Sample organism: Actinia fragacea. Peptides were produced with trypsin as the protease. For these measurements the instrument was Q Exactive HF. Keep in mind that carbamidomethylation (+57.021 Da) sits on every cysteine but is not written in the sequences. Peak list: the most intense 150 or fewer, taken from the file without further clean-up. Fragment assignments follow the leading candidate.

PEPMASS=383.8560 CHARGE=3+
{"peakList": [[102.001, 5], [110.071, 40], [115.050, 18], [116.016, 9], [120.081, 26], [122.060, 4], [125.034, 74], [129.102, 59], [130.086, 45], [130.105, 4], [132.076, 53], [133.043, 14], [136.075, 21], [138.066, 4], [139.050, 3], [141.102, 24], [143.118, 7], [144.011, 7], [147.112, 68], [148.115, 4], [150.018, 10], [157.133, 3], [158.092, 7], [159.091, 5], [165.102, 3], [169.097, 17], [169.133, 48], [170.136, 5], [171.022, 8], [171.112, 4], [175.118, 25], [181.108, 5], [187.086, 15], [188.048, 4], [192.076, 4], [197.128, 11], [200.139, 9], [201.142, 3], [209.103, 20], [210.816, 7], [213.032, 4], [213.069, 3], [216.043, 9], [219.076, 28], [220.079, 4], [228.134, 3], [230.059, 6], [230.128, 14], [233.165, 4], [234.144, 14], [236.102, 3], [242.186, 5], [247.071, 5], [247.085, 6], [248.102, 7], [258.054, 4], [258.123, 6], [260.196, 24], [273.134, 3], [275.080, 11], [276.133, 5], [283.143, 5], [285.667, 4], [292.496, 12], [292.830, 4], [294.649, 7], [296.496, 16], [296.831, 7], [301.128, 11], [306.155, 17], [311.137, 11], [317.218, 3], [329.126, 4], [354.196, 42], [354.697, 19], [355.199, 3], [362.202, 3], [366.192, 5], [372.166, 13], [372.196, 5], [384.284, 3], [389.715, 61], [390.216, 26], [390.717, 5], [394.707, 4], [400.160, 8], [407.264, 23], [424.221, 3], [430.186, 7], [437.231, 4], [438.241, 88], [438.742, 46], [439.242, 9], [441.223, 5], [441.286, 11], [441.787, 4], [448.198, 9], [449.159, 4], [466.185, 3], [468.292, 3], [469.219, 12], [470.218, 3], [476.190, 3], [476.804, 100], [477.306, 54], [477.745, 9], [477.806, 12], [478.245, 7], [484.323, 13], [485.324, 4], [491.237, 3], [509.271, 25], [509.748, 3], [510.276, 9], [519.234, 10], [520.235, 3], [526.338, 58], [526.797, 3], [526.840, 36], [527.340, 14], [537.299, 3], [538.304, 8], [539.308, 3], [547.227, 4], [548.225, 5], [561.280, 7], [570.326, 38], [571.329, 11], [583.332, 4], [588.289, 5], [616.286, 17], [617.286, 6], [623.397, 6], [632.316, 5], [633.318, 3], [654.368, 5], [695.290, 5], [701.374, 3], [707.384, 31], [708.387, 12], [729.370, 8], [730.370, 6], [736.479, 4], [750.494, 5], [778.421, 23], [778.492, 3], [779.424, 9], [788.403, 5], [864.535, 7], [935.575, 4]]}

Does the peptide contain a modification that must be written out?
No, nothing to report.

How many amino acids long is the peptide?
Residue count: 9.

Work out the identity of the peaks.
147.112,y1 +K
260.196,y2 +L
407.264,y3 +F
570.326,y4 +Y
285.667,y4(2+)
707.384,y5 +H
354.196,y5(2+)
778.421,y6 +A
389.715,y6(2+)
438.241,y7(2+) +P
292.496,y7(3+)
275.080,b2 +NC
129.102,y1-H2O
130.086,y1-NH3
242.186,y2-H2O
258.054,b2-NH3
247.085,a2
306.155,int PAH
329.126,int CPA
372.166,int AHY
424.221,int YFL
448.198,int HYF
466.185,int CPAH
469.219,int PAHY
519.234,int AHYF
561.280,int HYFL
616.286,int PAHYF
729.370,int PAHYFL
110.071,imm(H)
120.081,imm(F)
133.043,imm(C(cam))
136.075,imm(Y)
130.105,y1-H2O iso1
148.115,y1 iso1
292.830,y7(3+) iso1
354.697,y5(2+) iso1
355.199,y5(2+) iso2
390.216,y6(2+) iso1
390.717,y6(2+) iso2
438.742,y7(2+) iso1
439.242,y7(2+) iso2
470.218,int PAHY iso1
520.235,int AHYF iso1
571.329,y4 iso1
617.286,int PAHYF iso1
708.387,y5 iso1
730.370,int PAHYFL iso1
779.424,y6 iso1

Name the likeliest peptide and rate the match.
NCPAHYFLK (firm)